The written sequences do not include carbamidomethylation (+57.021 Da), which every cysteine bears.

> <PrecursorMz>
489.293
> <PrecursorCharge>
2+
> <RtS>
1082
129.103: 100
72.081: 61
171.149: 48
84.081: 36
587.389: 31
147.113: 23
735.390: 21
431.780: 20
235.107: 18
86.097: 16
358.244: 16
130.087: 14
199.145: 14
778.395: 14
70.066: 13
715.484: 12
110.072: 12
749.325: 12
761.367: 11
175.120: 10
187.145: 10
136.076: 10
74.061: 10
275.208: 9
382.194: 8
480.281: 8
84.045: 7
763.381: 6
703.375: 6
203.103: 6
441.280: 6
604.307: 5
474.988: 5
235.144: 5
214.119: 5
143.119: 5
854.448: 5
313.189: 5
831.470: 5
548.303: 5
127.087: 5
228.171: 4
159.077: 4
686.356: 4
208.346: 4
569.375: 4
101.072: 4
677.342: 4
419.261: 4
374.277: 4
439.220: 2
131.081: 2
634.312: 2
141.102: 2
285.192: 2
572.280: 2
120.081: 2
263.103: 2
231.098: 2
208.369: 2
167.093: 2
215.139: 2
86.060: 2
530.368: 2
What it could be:
#1 DFKGGVVKK [99%]
Modified residues: none
Chemical formula: C45H76N12O12
Matched intensity: 54%
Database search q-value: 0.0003
Precursor neutral mass: 976.571 Da
Order taken from the database: G5-V6
What each peak is:
Imm-V	72.081
Imm-K-NH3	84.081
Imm-F	120.081
y1-H2O	129.103
y1-NH3	130.087
y1	147.113
int. GGV	214.119
a2	235.107
b2	263.103
y2	275.208
int. GGVV	313.189
y7++	358.244
y3	374.277
y8++	431.780
y5	530.368
y6	587.389
b6	604.307
b7-NH3	686.356
b7	703.375
y7	715.484
b8	831.470

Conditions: Sample species: Burkholderia sp. H5.7(2011). The sample: strain: SRS-46; genome: SAMN08567954; material: cells; treatment: untreated (no uranium); dose: 0 µM uranium; time: 1 day; medium: 4 M medium with 0.04% yeast extract. The enzyme used for digestion was trypsin. Data acquired on Q Exactive.